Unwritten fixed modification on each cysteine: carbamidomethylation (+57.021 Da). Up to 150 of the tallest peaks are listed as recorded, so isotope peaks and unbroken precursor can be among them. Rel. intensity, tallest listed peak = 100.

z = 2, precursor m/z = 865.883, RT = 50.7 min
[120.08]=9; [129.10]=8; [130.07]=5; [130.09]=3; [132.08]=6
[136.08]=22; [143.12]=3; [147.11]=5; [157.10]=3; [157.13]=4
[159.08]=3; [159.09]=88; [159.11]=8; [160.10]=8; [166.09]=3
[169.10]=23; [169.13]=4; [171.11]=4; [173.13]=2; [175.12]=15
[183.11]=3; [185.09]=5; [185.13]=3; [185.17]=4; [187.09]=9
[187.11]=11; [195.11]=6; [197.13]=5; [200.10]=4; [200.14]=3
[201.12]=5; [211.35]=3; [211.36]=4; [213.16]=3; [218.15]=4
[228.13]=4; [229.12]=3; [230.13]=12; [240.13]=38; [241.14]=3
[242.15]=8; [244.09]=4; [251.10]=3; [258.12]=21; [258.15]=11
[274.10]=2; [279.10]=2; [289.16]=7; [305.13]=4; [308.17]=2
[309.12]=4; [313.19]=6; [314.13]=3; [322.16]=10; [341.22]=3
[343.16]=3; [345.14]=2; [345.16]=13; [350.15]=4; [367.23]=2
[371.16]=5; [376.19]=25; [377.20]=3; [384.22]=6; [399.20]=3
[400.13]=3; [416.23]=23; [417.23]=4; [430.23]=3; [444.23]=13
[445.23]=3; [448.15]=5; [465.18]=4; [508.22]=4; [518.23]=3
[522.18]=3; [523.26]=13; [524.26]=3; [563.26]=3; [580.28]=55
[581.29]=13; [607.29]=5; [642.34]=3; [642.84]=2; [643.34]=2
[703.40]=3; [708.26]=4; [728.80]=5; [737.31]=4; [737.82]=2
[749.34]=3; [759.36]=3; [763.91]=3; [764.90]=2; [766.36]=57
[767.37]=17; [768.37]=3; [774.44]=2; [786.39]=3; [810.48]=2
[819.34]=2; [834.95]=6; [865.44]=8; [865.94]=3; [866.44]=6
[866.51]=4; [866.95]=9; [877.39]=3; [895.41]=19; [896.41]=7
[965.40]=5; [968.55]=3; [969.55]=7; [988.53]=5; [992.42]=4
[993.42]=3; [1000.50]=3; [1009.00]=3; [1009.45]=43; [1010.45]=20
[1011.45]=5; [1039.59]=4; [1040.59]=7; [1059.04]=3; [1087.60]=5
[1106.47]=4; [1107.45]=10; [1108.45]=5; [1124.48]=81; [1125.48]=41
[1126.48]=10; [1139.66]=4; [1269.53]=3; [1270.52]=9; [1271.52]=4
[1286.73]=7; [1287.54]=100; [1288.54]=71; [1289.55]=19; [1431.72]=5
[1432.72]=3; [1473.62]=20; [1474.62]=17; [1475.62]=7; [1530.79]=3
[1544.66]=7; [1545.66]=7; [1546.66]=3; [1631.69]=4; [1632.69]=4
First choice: VSAWYDNEWGFSNR (confidence 99%)
Theoretical neutral mass: 1729.7485 Da
Explained intensity: 78%
Assignments:
  1287.54 y10
  159.09 imm W
  1124.48 y9
  1288.54 y10 iso1
  766.36 y6
  580.28 y5
  1009.45 y8
  1125.48 y9 iso1
  240.13 b3-H2O
  376.19 y3
  169.10 b2-H2O
  416.23 a4
  136.08 imm Y
  258.12 internal-AW
  1473.62 y11
  1010.45 y8 iso1
  1289.55 y10 iso2
  895.41 y7
  1474.62 y11 iso1
  767.37 y6 iso1
  175.12 y1
  345.16 internal-SAW
  523.26 y4
  581.29 y5 iso1
  444.23 b4
  230.13 internal-AW-CO
  258.15 b3
  187.11 b2
  1126.48 y9 iso2
  1107.45 y9-NH3
  322.16 internal-WY-CO
  1270.52 y10-NH3
  120.08 imm F
  160.10 imm W iso1
  159.11 a2
  1545.66 y12 iso1
  289.16 y2
  1544.66 y12
  1475.62 y11 iso2
  896.41 y7 iso1
  607.29 b5
  728.80 y11-NH3^2
  1108.45 y9-NH3 iso1
  1011.45 y8 iso2
  965.40 b8
  508.22 internal-SAWY
  350.15 internal-WY
  1106.47 y9-H2O
  417.23 a4 iso1
  992.42 y8-NH3
  737.31 y11^2
  244.09 internal-NE
  1632.69 y13 iso1
  1271.52 y10-NH3 iso1
  465.18 internal-WYD
  1631.69 y13
  522.18 internal-YDNE
  159.08 internal-SA
  524.26 y4 iso1
  749.34 y6-NH3
  768.37 y6 iso2
  1269.53 y10-H2O
  877.39 y7-H2O
  377.20 y3 iso1
  1546.66 y12 iso2
  993.42 y8-NH3 iso1
  563.26 y5-NH3
  241.14 b3-H2O iso1
  445.23 b4 iso1
  251.10 internal-YD-CO
  279.10 internal-YD
  737.82 y11^2 iso1
  819.34 b7-NH3
Probable co-eluting peptide: TDGAVFVAGTPLAVTGPR [z=2] - b3 274.10, b4 345.14, y8 810.48, y10 968.55, y11 1039.59

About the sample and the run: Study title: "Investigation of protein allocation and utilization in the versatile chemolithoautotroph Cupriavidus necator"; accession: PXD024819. Organism(s): Cupriavidus necator H16. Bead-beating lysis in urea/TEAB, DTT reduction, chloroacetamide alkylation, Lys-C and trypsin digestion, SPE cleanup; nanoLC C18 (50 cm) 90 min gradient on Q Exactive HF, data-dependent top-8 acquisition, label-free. Cleavage enzyme: trypsin. Instrument and fragmentation method: Q Exactive HF, HCD.